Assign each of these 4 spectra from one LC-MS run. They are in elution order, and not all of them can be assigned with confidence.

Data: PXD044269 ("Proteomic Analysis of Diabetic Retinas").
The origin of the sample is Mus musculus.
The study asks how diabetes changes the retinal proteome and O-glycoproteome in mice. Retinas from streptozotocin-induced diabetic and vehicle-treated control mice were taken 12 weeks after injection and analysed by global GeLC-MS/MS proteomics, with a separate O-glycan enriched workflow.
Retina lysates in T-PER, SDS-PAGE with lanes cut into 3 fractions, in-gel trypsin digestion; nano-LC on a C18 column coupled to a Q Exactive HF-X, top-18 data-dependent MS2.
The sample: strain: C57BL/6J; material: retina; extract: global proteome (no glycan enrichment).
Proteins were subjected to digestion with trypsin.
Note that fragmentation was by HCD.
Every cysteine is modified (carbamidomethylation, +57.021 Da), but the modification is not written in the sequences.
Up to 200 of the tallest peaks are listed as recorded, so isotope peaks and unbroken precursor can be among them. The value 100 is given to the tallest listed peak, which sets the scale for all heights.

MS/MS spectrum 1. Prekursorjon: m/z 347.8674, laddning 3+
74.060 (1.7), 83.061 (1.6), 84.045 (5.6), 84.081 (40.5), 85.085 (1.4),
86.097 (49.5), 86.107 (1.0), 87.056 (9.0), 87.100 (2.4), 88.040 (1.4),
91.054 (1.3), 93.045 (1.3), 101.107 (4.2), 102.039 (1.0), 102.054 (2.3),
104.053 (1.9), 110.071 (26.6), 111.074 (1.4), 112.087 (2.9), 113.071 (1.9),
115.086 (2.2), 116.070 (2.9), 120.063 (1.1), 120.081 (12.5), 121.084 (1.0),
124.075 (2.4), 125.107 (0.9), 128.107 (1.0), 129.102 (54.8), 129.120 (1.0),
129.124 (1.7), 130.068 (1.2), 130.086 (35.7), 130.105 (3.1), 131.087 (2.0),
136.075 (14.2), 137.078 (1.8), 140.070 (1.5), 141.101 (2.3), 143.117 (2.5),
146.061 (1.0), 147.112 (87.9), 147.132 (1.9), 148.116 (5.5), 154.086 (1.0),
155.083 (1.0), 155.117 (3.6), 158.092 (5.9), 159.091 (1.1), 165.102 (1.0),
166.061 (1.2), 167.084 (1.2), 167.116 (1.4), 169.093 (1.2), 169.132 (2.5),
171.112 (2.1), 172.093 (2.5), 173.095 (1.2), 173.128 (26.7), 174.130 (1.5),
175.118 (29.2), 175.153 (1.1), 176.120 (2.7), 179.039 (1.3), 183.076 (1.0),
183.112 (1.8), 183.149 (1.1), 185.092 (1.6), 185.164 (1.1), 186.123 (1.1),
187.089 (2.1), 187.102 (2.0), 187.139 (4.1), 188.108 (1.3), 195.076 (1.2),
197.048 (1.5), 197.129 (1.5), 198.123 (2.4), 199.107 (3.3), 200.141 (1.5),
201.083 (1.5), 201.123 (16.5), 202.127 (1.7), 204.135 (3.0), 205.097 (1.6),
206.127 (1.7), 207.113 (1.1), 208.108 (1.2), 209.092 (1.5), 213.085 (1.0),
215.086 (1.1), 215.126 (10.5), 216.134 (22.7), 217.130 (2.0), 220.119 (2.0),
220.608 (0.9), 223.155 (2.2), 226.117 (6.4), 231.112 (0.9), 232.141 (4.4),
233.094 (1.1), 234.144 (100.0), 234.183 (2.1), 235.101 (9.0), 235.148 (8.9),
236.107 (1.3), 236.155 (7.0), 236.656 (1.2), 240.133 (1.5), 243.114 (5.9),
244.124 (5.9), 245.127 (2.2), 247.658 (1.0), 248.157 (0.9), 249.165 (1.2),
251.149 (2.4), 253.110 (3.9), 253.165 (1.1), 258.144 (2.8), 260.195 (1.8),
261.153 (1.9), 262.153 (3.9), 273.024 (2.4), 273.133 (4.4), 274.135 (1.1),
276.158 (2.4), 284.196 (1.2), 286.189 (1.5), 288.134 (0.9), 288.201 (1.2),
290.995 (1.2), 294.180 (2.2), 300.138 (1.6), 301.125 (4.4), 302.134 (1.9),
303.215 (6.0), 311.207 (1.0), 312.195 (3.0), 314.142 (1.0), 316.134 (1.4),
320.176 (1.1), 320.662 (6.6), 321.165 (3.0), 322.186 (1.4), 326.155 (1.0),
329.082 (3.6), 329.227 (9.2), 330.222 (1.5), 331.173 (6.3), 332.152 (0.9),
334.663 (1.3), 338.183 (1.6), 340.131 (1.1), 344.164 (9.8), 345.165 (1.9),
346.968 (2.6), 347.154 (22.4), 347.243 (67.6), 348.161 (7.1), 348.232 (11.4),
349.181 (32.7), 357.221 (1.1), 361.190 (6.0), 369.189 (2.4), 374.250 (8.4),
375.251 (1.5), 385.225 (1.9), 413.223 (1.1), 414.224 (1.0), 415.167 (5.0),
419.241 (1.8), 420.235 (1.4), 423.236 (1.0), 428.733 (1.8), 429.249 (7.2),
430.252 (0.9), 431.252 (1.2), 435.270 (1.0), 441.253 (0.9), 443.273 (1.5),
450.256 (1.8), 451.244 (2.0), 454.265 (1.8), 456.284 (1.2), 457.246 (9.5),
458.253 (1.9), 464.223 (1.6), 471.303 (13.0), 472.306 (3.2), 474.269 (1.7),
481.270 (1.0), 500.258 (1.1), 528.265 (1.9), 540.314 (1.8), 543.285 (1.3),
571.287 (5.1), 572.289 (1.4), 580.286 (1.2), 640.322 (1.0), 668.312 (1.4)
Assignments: no ion series assigned
Match: unassigned

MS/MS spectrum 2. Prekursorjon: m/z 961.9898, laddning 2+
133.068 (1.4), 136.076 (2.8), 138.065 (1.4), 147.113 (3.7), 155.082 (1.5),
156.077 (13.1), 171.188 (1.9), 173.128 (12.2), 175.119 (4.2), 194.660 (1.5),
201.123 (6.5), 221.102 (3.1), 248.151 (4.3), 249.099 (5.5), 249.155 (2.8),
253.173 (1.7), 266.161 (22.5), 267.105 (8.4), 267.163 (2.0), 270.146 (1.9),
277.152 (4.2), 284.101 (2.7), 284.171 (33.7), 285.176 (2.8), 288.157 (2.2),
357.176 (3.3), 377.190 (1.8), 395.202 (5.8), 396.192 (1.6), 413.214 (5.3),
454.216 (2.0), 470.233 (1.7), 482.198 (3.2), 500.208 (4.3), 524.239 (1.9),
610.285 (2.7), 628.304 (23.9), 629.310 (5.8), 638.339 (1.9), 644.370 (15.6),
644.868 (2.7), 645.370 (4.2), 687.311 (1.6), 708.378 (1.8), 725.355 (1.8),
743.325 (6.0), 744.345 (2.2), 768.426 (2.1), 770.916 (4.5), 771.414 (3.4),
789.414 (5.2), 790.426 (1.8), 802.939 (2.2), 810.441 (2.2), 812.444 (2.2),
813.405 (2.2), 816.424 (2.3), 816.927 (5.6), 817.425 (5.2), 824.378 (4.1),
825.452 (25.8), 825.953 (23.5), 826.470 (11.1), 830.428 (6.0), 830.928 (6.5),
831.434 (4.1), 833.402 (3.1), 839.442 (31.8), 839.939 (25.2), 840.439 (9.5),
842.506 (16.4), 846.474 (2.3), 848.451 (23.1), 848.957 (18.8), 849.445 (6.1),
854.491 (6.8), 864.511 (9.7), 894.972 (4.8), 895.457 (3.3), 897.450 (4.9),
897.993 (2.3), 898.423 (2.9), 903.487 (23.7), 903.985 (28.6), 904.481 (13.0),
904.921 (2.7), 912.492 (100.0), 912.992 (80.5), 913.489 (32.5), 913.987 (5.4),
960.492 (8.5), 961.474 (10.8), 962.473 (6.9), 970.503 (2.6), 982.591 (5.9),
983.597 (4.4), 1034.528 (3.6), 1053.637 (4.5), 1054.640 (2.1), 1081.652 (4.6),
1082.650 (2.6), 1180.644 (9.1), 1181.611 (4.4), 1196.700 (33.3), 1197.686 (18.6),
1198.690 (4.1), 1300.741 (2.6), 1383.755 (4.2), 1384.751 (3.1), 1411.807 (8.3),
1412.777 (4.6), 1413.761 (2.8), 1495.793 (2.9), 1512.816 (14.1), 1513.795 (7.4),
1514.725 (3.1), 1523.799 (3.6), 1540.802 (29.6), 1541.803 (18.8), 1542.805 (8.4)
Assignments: no ion series assigned
Match: no confident match

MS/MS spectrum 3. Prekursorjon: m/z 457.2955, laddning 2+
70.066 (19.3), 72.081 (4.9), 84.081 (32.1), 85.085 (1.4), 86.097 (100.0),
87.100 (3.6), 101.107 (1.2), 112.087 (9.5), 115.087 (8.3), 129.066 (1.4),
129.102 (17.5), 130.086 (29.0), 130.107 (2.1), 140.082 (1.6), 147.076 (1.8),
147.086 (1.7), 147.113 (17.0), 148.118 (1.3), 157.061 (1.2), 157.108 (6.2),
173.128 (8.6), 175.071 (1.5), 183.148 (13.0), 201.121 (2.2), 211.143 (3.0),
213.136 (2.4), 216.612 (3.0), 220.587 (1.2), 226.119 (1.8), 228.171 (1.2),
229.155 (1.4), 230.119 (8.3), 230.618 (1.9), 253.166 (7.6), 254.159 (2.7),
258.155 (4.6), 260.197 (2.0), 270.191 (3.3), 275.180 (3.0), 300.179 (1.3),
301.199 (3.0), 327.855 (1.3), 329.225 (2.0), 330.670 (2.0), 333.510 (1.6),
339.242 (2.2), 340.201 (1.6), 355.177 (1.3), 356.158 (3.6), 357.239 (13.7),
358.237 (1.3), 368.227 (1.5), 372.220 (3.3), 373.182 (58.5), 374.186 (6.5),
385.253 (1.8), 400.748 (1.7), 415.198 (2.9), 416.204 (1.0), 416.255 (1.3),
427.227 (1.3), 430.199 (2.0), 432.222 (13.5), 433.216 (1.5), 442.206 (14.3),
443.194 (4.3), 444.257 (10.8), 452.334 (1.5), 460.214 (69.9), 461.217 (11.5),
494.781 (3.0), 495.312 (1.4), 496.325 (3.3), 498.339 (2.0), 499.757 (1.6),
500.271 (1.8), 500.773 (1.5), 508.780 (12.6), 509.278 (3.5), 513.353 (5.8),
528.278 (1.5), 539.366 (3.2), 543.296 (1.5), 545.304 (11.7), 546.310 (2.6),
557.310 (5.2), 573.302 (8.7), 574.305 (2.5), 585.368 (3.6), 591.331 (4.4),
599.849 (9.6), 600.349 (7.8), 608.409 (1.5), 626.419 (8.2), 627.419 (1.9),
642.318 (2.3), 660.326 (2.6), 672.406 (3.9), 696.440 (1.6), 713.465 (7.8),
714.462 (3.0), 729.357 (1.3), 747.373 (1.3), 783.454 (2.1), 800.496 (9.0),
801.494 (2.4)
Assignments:
y1 +K	147.113
y2 +L	260.197
y4 +RP	513.353
y6 +VT	713.465
y6²⁺	357.239
y7 +S	800.496
y7²⁺	400.748
b2 +IS	201.121
y1-H2O	129.102
y1-NH3	130.086
y4-NH3	496.325
y6-NH3	696.440
a2	173.128
internal-SVTR	444.257
Imm-P	70.066
Imm-V	72.081
Imm-K-NH3	84.081
Imm-L/I	86.097
Imm-K	101.107
Imm-R-NH3	112.087
Imm-K-NH3 isotope	85.085
Imm-L/I isotope	87.100
y1-H2O isotope	130.107
y6 isotope	714.462
y7 isotope	801.494
Match: ISVTRPLK
Chance of being right: 35%

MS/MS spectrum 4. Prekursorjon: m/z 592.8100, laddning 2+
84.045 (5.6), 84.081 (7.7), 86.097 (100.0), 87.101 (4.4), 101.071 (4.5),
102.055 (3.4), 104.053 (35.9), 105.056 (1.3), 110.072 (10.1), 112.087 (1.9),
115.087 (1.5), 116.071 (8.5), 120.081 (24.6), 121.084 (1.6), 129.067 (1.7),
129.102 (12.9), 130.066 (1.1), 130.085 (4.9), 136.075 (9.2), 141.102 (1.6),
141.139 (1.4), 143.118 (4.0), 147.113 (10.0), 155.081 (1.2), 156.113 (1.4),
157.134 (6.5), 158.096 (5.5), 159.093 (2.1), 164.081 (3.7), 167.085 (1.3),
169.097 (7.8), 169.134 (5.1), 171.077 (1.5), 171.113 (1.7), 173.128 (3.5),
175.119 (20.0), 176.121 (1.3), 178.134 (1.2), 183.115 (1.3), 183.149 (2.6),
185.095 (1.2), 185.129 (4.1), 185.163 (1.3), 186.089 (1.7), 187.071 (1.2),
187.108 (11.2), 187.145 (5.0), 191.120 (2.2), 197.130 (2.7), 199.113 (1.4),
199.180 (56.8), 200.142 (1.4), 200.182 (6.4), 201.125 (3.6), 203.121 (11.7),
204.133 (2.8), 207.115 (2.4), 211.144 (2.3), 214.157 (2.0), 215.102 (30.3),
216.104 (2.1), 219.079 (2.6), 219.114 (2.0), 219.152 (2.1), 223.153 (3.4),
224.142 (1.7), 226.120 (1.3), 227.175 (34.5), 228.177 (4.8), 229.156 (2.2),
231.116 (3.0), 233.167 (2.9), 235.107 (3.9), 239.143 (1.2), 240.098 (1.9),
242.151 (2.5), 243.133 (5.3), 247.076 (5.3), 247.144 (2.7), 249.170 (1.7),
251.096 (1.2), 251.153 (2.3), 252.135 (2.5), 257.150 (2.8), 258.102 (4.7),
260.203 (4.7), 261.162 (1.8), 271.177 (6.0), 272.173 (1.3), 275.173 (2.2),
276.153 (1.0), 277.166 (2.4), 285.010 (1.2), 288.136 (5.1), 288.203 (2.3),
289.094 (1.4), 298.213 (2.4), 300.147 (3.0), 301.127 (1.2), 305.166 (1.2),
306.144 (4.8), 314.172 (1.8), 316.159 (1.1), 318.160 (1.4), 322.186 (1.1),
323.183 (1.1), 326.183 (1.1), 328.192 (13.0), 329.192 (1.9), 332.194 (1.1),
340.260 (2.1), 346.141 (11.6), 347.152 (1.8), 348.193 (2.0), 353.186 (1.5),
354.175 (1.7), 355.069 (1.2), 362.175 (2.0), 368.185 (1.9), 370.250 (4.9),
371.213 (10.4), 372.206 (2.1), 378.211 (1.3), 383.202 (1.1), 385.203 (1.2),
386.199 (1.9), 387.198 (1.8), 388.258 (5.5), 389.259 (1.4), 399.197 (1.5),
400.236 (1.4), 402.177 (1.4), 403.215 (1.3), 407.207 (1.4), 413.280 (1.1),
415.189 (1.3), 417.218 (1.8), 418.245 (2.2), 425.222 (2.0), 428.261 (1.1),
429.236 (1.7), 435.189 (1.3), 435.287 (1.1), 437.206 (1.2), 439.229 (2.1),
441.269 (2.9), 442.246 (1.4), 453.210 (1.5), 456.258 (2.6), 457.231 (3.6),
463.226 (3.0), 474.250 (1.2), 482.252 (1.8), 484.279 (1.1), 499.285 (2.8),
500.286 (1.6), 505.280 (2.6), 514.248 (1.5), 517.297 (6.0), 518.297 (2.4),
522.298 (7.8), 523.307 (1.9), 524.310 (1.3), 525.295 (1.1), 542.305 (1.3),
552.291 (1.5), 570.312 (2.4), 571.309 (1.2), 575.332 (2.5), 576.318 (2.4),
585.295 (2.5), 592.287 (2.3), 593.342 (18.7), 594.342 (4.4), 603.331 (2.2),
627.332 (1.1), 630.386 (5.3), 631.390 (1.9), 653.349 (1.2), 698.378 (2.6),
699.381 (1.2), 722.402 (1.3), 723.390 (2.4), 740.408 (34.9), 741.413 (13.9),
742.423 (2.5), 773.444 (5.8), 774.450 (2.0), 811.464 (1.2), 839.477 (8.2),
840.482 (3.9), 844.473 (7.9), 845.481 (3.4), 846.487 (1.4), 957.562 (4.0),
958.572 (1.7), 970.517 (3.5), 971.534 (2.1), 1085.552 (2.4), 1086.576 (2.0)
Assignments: no ion series assigned
Match: no peptide assigned